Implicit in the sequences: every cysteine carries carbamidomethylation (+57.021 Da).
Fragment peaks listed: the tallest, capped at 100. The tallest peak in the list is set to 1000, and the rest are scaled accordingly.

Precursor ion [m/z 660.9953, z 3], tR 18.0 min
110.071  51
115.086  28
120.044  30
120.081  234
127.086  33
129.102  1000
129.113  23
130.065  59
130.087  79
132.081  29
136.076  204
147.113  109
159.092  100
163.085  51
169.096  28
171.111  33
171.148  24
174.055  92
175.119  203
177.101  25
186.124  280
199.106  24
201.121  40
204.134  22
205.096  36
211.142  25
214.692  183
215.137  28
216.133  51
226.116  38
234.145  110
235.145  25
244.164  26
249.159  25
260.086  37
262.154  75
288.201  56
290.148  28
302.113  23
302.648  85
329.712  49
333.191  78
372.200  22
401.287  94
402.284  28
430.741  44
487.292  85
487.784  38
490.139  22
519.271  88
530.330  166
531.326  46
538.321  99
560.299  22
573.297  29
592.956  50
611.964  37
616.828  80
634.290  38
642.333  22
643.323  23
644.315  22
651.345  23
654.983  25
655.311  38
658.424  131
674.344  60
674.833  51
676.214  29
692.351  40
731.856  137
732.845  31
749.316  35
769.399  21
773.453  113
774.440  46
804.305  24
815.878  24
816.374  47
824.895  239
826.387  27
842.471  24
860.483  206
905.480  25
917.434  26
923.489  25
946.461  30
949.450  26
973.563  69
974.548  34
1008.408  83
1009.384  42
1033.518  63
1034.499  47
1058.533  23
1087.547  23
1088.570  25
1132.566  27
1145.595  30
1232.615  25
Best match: FGKWDDSGDLSDKEIIR
Estimated confidence: confident
PTMs: none | Chemical formula: C87H133N23O30 | Mass error: +2.6 ppm | Explained intensity: 40% | Bonds covered: 14 of 16 | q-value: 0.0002 | Protein's organism: Brachypodium distachyon | Residues whose order the peaks leave open: F1-G2, G8-D9
Assignments:
Imm-F	120.081
Imm-R	129.113
Imm-W	159.092
y1	175.119
a2	177.101
b2	205.096
internal-DSG	260.086
y2	288.201
y5^2	329.712
b3	333.191
internal-GKW	372.200
y3	401.287
y7^2	430.741
y8^2	487.292
b4	519.271
y4	530.330
y11^2	616.828
b5	634.290
parent-H2O^3	654.983
parent-NH3^3	655.311
y5	658.424
y12^2	674.344
y13^2	731.856
b6	749.316
y6	773.453
y14-H2O^2	815.878
y14-NH3^2	816.374
y14^2	824.895
y7-H2O	842.471
y7	860.483
y8	973.563
b9	1008.408
y10	1145.595

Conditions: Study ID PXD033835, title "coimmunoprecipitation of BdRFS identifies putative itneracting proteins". The sample originates from Brachypodium distachyon. Recorded for this sample: material: leaf; health: healthy; extract: co-immunoprecipitation eluate, in-gel trypsin digest. Proteolysis was carried out with trypsin. The measurements used Q Exactive HF as the mass spectrometer and HCD for fragmentation.